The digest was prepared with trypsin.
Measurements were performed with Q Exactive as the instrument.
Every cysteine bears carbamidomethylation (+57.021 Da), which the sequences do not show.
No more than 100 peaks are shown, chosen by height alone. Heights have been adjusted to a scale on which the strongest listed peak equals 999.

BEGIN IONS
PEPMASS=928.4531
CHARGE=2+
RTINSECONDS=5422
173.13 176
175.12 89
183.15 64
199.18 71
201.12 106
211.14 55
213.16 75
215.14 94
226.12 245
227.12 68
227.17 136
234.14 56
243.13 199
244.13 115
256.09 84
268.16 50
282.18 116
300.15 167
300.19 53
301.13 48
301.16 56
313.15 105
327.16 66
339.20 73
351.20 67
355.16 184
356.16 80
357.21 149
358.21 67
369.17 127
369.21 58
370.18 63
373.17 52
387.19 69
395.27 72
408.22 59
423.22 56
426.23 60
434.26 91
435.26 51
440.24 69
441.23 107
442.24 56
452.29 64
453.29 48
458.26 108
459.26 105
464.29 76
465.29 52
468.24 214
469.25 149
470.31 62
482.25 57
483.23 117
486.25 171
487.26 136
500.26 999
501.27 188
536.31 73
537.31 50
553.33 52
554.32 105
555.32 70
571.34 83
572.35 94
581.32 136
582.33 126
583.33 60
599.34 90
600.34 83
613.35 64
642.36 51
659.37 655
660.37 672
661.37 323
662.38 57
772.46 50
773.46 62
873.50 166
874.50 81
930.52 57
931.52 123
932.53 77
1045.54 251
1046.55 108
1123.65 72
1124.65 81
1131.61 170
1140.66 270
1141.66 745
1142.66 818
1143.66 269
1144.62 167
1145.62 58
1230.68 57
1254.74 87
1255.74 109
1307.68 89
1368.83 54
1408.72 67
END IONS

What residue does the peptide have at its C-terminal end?
Arginine [R].

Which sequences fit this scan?
TVSCTYVGDFLIPPMR [99%]

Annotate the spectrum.
y4 = 500.26 | y9 = 1045.54 | y4 isotope = 501.27 | a2 = 173.13 | y8-17(2+) = 486.25 | y10 = 1144.62 | y7 = 873.50 | y4-17 = 483.23 | y9 isotope = 1046.55 | b2 = 201.12 | y1 = 175.12 | y11 = 1307.68 | y7 isotope = 874.50 | y12 = 1408.72 | y5 = 613.35 | y10 isotope = 1145.62 | y4-18 = 482.25